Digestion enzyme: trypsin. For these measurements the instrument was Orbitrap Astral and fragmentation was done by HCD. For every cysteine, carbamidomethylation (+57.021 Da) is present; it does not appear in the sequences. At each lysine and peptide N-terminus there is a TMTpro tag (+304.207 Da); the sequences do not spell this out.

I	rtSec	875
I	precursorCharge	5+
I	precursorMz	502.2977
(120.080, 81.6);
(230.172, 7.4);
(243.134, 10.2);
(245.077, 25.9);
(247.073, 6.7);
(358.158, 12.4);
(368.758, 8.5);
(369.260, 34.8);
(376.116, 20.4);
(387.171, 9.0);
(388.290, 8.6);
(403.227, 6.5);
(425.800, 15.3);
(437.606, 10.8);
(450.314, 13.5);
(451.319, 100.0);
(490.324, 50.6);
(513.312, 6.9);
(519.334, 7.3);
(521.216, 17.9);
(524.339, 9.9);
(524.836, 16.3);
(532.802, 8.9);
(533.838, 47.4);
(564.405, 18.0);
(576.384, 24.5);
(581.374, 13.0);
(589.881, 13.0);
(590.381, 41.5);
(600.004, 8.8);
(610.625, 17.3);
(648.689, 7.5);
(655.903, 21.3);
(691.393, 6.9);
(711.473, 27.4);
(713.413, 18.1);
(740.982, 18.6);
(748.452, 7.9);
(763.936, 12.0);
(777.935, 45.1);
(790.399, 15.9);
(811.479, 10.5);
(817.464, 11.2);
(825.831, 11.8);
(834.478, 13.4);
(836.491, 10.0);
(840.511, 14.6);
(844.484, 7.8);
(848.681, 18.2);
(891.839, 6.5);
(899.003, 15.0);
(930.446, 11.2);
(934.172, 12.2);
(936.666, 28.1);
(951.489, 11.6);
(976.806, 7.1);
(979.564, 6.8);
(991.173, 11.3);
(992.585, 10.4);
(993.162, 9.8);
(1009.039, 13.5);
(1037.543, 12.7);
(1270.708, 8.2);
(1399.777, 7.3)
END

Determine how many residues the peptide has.
The peptide has 13 residues.

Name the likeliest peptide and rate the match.
#1 KIESLMDEIEFLK, probability 99%

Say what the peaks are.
[(451.32, "y_1"), (564.41, "y_2"), (711.47, "y_3"), (840.51, "y_4"), (369.26, "b_1 2+"), (425.80, "b_2 2+"), (490.32, "b_3 2+"), (533.84, "b_4 2+"), (590.38, "b_5 2+"), (655.90, "b_6 2+"), (713.41, "b_7 2+"), (777.94, "b_8 2+"), (834.48, "b_9 2+"), (899.00, "b_10 2+"), (524.84, "b_4-H2O 2+"), (581.37, "b_5-H2O 2+"), (836.49, "precursor 3+"), (243.13, "internal-IE"), (245.08, "internal-DE"), (247.07, "internal-MD"), (358.16, "internal-DEI"), (376.12, "internal-MDE"), (120.08, "immonium F")]

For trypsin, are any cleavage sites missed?
1, C-terminal to K1.

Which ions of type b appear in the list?
b1, b2, b3, b4, b5, b6, b7, b8, b9 and b10.